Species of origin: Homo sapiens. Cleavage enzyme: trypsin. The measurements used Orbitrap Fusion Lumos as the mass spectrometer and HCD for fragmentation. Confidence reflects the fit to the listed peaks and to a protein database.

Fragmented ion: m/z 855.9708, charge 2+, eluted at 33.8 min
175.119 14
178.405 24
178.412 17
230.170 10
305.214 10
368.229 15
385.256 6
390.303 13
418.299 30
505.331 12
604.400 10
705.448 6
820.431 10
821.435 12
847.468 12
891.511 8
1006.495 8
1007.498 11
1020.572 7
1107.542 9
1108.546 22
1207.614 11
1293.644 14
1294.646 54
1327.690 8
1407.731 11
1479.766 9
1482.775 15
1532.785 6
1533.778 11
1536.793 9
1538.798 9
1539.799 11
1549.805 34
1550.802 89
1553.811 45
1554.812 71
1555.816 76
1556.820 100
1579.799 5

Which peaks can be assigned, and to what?
y_1 175.119 | whole tag 305.214 | y_3-NH3 368.229 | y_3 385.256 | a_1 390.303 | b_1 418.299 | b_2 505.331 | b_3 604.400 | b_4 705.448 | y_7 820.431 | b_6 891.511 | y_9 1006.495 | y_10 1107.542 | y_12 1293.644

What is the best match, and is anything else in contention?
[TMTpro]-LSVTGEQYGSPIR - 0.99

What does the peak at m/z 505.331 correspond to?
m/z 505.331 is due to b_2, that is, the first 2 residues (LS), charge 1+.

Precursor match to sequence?
The calculated value is m/z 855.9709, and the resulting error is -0.1 ppm.

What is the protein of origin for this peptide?
Stromal cell-derived factor 2-like protein 1 (SDF2L1, Q9HCN8), residues 171 to 183.